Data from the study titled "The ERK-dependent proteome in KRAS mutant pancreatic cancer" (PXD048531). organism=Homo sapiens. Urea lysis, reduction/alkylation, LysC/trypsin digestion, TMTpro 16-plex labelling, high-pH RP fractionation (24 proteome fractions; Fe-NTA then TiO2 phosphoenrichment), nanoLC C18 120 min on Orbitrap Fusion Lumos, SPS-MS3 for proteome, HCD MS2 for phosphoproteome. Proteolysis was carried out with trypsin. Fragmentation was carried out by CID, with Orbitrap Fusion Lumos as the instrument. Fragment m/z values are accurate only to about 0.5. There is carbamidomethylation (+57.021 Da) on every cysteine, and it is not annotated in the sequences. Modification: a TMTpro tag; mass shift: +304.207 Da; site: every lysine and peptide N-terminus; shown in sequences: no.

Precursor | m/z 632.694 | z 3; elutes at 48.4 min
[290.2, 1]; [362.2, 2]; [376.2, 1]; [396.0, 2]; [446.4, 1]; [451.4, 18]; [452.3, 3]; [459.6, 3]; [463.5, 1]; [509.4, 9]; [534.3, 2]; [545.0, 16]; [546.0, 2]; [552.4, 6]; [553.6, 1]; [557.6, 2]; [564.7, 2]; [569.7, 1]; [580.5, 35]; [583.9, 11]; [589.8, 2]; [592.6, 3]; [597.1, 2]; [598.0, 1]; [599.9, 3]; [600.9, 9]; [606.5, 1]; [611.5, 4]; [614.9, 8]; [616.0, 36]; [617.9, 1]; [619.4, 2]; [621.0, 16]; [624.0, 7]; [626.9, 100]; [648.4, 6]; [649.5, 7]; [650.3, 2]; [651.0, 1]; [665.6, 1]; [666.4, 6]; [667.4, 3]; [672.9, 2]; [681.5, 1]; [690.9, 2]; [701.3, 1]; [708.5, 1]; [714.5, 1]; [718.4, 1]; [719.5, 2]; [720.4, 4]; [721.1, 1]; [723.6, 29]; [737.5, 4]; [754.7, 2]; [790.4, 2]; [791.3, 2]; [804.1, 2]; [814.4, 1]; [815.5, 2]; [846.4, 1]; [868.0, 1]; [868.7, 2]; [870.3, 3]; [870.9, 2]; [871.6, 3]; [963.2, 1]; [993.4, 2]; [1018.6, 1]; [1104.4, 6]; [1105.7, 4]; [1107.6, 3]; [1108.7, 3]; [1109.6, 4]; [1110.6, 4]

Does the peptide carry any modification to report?
Modifications to report: none.

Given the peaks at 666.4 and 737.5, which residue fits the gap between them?
The spacing comes out at 71.1. That corresponds to alanine (A), residue mass 71.0.

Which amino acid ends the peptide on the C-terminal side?
Lysine, symbol K.

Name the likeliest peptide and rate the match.
1. EEVQAGVAAANTK (0.99)

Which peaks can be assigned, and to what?
mz,ion
451.4,y_1
452.3,y_1 13C
509.4,b_7^2 or y_8-18^2
545.0,b_8^2 or y_9-18^2
552.4,y_2
553.6,y_2 13C
580.5,b_9^2
616.0,b_10^2
626.9,parent-18^3
648.4,y_3-18
649.5,y_3-17
650.3,y_3-17 13C
666.4,y_3
720.4,y_4-17
723.6,b_12^2
737.5,y_4

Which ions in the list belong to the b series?
b9, b10 and b12.

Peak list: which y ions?
y1, y2, y3 and y4.

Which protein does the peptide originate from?
Ras GTPase-activating-like protein IQGAP3 (IQGAP3, Q86VI3), residues 358 to 370.